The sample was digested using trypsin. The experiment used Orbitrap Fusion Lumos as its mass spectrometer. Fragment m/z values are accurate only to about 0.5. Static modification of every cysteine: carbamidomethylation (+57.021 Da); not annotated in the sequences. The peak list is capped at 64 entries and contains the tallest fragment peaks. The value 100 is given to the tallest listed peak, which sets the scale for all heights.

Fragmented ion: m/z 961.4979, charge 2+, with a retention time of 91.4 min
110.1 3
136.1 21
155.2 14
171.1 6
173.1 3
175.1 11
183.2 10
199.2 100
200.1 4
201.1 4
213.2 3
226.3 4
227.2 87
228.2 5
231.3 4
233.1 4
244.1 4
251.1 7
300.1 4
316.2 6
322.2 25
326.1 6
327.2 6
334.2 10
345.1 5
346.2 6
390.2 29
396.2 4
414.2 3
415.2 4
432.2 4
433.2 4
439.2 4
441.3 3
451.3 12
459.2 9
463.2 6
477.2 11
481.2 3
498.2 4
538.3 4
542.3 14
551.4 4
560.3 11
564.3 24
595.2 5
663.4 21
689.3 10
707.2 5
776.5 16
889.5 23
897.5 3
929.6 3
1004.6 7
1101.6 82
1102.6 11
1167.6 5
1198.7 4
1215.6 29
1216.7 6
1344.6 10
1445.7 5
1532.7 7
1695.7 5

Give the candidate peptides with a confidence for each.
[+26.0157]-TVYSTENPDLLVLEFR (prob. 0.85)

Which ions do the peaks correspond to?
immonium Y 136.1
y1 175.1
a2 199.2
b2 227.2
y2 322.2
b3 390.2
y3 451.3
b4-18 459.2
b4 477.2
y9-18^2 542.3
y9^2 551.4
b5-18 560.3
y4 564.3
y5 663.4
b6-18 689.3
b6 707.2
y6 776.5
y7 889.5
y8 1004.6
y9 1101.6
y9+i 1102.6
y10-17 1198.7
y10 1215.6
y10+i 1216.7
y11 1344.6
y12 1445.7
y13 1532.7
y14 1695.7

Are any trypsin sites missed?
Zero.

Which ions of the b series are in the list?
b2, b3, b4 and b6.